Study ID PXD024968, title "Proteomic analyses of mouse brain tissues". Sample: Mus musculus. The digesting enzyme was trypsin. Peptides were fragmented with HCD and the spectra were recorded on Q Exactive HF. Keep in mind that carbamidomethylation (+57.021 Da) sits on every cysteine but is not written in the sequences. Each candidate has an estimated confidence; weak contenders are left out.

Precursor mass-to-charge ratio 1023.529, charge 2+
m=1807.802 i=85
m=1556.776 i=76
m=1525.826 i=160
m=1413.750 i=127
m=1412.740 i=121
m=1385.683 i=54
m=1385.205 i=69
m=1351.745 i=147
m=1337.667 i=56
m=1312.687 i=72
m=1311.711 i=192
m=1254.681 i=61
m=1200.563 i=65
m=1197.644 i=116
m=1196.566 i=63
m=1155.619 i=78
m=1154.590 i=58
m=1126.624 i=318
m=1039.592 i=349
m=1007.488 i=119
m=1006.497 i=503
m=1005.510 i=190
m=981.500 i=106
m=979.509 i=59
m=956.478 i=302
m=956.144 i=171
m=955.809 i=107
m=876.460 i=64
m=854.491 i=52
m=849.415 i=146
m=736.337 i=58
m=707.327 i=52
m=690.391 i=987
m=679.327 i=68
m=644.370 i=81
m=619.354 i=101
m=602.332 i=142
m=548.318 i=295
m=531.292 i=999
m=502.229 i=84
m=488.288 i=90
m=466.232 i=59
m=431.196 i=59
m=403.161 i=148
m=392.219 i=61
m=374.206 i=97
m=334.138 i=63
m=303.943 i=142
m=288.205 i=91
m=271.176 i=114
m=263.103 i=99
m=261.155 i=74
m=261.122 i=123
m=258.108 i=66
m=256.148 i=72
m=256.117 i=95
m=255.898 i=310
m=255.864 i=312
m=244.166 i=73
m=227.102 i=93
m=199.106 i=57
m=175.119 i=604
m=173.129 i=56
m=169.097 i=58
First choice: DFASVLTNASPQAVNLLER picked at isotope +1 (0.50) / DFASVLTN[+0.9840]ASPQAVNLLER (0.35)
Either deamidation, or the instrument picked a heavier isotope.
From protein: Mitogen-activated protein kinase 12 (Mapk12, O08911) | Location: 272-290 | Species: Mus musculus | Precursor neutral mass: 2045.043 Da (M+1 peak)
Fragment matches for the leading candidate: 175.119 is y1+ | 1006.497 is b10+ | 1039.592 is y9+ | 1126.624 is y10+ | 1311.711 is y12+ | 1525.826 is y14+ | 403.161 is b4-H2O+ | 1413.750 is y13+ 13C | 1412.740 is y13+ | 1197.644 is y11+ | 263.103 is b2+ | 502.229 is b5-H2O+ | 644.370 is y5+ | 334.138 is b3+